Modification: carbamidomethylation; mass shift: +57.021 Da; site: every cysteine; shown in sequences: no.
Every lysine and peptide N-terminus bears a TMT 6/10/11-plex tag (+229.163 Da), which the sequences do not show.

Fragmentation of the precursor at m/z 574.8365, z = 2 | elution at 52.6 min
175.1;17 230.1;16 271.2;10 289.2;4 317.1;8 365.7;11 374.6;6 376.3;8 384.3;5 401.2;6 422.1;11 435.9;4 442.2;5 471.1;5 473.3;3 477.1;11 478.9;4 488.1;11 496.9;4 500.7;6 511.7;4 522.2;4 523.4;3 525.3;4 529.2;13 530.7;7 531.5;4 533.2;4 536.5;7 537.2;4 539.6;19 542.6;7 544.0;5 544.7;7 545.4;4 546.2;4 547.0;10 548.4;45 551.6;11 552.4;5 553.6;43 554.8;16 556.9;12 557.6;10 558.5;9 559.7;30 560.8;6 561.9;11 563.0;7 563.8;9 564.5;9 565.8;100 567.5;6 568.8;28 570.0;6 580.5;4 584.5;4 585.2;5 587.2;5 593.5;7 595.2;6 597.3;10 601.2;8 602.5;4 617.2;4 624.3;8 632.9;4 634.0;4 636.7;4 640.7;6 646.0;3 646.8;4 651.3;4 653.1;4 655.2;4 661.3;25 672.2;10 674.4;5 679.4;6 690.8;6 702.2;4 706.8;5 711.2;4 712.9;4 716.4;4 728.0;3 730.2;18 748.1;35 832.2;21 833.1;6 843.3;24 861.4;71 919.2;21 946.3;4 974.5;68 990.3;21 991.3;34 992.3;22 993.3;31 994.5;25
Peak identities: precursor-H2O++ (565.8), b6 (861.4), b7 (974.5), b4 (661.3), b6-H2O (843.3), y7 (832.2), y1 (175.1), b2 (477.1), y2-NH3 (271.2), y5 (601.2), b1 (317.1), y7 isotope (833.1), y3 (401.2), a1 (289.2)
Putative peptide: SCALSLLR, 0.99
Formula: C46[13C]4H90N13[15N]O14S | Precursor error: -0.1 ppm | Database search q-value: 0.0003

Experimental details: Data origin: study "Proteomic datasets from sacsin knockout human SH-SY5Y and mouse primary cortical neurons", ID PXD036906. Taxonomy: Mus musculus. Digestion of the proteins employed trypsin. Fragmented using CID. Fragments were measured at unit resolution, so match them within 0.5 m/z.